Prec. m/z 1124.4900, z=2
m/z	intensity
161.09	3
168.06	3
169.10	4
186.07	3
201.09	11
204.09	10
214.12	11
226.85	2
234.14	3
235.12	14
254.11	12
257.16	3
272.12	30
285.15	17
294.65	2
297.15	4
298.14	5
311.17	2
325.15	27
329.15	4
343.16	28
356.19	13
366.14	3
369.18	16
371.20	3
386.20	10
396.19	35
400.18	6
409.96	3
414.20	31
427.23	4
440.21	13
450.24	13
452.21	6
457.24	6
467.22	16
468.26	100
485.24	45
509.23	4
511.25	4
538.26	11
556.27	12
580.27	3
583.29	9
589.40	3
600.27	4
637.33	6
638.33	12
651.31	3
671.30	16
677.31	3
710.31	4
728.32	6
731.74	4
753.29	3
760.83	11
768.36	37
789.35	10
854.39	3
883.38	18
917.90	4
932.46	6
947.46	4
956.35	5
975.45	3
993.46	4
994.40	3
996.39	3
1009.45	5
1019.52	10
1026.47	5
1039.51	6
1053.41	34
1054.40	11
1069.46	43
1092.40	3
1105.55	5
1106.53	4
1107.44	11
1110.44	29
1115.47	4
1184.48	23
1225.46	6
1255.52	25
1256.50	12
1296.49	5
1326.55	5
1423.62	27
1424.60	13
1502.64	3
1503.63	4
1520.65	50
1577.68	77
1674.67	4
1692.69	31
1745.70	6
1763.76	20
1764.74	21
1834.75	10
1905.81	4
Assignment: EAAAAAADGPPAADGEDGQDPHSK
Probability: 0.99
Runners-up: none found
PTMs: none | Chemical formula: C91H138N28O39 | Theoretical neutral mass: 2246.9676 Da | Precursor mass error: -1.0 ppm | Explained intensity: 71% | Organism: Homo sapiens | Neutral mass: 2246.965 Da | Order not fixed by the main ion series: E1-A2, G15-E16, G18-Q19, S23-K24
Fragment matches: internal-PA = 169.10; b2 = 201.09; internal-AAA = 214.12; y2 = 234.14; internal-PH = 235.12; b3-H2O = 254.11; b3 = 272.12; internal-AAAA = 285.15; b4-H2O = 325.15; internal-AAAD = 329.15; b4 = 343.16; y3 = 371.20; a5 = 386.20; b5-H2O = 396.19; b5 = 414.20; y4-H2O = 450.24; internal-PPAAD = 452.21; a6 = 457.24; b6-H2O = 467.22; y4 = 468.26; b6 = 485.24; internal-PPAADG = 509.23; b7-H2O = 538.26; b7 = 556.27; y5 = 583.29; b8 = 671.30; b9-H2O = 710.31; b9 = 728.32; y15 2+ = 760.83; y7 = 768.36; y16 2+ = 789.35; y8 = 883.38; y19 2+ = 917.90; b12-H2O = 975.45; b12 = 993.46; y10 = 1069.46; p-H2O 2+ = 1115.47; y11 = 1184.48; y12 = 1255.52; y13 = 1326.55; y14 = 1423.62; y15-H2O = 1502.64; y15-NH3 = 1503.63; y15 = 1520.65; y16 = 1577.68; y17 = 1692.69; y18 = 1763.76; y20 = 1905.81

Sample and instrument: The analysed material came from Homo sapiens. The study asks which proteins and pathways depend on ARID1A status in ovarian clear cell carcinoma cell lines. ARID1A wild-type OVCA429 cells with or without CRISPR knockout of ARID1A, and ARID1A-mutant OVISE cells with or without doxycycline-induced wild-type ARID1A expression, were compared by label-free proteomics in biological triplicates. Sample conditions: strain: OVISE; material: cultured cells; genotype: ARID1A mutant with tet-inducible wild-type ARID1A; treatment: vehicle (DMSO); time: 96 h; medium: RPMI 1640 with 10% fetal calf serum. Dissociation method: HCD.